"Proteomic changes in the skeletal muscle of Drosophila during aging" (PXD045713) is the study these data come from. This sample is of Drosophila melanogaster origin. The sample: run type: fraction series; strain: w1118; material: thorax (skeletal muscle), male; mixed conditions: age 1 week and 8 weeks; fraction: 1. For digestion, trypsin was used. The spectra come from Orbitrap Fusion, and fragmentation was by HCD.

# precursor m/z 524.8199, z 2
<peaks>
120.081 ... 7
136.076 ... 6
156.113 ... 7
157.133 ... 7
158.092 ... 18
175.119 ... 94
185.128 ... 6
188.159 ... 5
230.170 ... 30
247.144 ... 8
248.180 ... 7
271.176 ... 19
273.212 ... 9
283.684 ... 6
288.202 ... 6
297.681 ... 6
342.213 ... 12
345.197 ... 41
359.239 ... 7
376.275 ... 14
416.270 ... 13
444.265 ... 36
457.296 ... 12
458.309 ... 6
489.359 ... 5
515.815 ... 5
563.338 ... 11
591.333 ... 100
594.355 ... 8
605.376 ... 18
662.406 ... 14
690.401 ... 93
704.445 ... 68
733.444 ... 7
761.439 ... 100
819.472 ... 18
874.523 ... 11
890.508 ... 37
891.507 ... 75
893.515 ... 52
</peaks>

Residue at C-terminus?
Arginine, i.e. R.

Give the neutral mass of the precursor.
1047.625 Da [(m/z − 1.00728) × 2].

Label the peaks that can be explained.
- y1, 175.119
- y2, 288.202
- y3, 359.239
- y4, 458.309
- y5, 605.376
- y6, 704.445
- b1, 345.197
- b2, 444.265
- b3, 591.333
- b4, 690.401
- b5, 761.439
- b6, 874.523
- y1-NH3, 158.092
- y2-NH3, 271.176
- y3-NH3, 342.213
- a2, 416.270
- a3, 563.338
- a4, 662.406
- a5, 733.444
- parent-H2O^2+, 515.815
- internal AL-CO, 157.133
- internal AL, 185.128
- internal VF, 247.144
- F immonium, 120.081
- whole tag, 230.170

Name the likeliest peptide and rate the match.
[TMT6plex]-DVFVALR
Reliability: very high, 99%

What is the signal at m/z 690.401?
The m/z 690.401 peak is b4, meaning the first 4 residues (DVFV), charge 1+.